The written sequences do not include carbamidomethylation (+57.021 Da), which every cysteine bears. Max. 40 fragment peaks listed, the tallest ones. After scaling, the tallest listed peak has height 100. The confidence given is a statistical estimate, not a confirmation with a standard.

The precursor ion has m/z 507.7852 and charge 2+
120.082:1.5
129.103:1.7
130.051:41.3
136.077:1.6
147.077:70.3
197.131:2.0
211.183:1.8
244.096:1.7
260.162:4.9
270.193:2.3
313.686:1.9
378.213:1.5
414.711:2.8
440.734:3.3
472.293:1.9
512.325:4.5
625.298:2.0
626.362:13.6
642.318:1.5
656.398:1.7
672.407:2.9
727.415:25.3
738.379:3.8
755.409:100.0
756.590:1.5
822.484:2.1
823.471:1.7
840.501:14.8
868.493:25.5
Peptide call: IRLENEIQ
Reliability: high, 98%
Modified residues: none
Molecular formula: C43H75N13O15
Mass error: +5.2 ppm
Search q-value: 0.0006
From protein: Keratin, type I cytoskeletal 10 (KRT10, P13645)
Protein's organism: Homo sapiens
Observed mass: 1013.556 Da
Cleavage: one end was not made by the enzyme
Residues whose order the peaks leave open: I1-R2, L3-E4
Peaks accounted for:
y1-NH3 130.051
y1 147.077
int(EN) 244.096
y2 260.162
b2 270.193
b5 2+ 313.686
b6 2+ 378.213
b4 512.325
b5 626.362
a6 727.415
b6-NH3 738.379
b6 755.409
a7 840.501
b7 868.493

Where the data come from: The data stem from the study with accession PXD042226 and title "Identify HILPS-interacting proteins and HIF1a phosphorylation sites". The origin of the sample is Homo sapiens. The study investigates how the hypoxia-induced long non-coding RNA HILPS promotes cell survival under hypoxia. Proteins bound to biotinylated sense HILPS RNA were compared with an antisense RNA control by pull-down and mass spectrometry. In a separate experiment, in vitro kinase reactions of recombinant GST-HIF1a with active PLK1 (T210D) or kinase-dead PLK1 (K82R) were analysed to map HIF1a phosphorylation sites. Protease used: trypsin. Mass spectrometer: Q Exactive. Fragmentation method: HCD.